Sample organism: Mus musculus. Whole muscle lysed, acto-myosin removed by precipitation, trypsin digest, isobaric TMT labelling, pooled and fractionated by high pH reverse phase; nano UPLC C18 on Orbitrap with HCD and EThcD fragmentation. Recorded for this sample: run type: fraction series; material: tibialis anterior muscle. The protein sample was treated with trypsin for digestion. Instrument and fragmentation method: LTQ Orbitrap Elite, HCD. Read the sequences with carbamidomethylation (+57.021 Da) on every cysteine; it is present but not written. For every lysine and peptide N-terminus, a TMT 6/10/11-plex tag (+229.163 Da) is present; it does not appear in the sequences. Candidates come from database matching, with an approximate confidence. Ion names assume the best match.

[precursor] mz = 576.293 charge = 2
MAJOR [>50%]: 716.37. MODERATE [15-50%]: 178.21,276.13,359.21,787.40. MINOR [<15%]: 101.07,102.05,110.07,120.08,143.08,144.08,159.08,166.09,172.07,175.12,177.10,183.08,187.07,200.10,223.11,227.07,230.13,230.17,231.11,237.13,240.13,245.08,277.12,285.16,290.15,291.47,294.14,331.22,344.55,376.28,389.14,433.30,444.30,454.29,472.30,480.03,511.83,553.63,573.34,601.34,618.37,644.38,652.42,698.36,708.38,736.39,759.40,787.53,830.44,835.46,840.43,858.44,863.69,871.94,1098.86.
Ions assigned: 166.09 -> y1 +F, 294.14 -> y2 +Q, 359.21 -> b1 +E, 472.30 -> b2 +I, 601.34 -> b3 +E, 716.37 -> b4 +D, 787.40 -> b5 +A, 858.44 -> b6 +A, 276.13 -> y2-H2O, 277.12 -> y2-NH3, 454.29 -> b2-H2O, 698.36 -> b4-H2O, 840.43 -> b6-H2O, 331.22 -> a1, 444.30 -> a2, 573.34 -> a3, 759.40 -> a5, 830.44 -> a6, 143.08 -> int AA, 159.08 -> int DA-CO, 187.07 -> int DA, 200.10 -> int AQ, 227.07 -> int ED-H2O, 245.08 -> int ED, 101.07 -> imm Q, 102.05 -> imm E, 120.08 -> imm F, 230.17 -> cleaved tag
Likeliest peptide: EIEDAAQF
Estimated confidence: 0.99
Modified residues: only the fixed ones
Calculated monoisotopic mass: 1150.5709 Da
Explained intensity: 79%
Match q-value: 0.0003
Protein: Pyruvate dehydrogenase E1 component subunit alpha, somatic form, mitochondrial (Pdha1, P35486)
Residues: 345-352
Measured neutral mass: 1150.571 Da